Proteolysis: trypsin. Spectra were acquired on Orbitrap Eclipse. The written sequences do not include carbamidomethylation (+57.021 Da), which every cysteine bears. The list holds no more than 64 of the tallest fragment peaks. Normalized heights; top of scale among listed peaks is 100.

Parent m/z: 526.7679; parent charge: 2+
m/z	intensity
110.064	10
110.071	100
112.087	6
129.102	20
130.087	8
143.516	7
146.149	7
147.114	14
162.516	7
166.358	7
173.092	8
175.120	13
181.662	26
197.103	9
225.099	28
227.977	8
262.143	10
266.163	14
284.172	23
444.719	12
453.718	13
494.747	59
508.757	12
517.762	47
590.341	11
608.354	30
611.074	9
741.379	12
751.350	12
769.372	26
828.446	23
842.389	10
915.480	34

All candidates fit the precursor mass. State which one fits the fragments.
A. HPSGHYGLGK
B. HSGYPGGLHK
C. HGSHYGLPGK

Candidate B.

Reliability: 99%
Interpreted peaks: imm(H) at 110.07; prec-H2O++ at 517.76; y9 at 915.48; y6 at 608.35; b2 at 225.10; b8 at 769.37; y8 at 828.45; y2 at 284.17; y1-H2O at 129.10; y2-H2O at 266.16; y1 at 147.11; b9++ at 453.72; b9-H2O++ at 444.72; b8-H2O at 751.35; a2 at 197.10; y1-NH3 at 130.09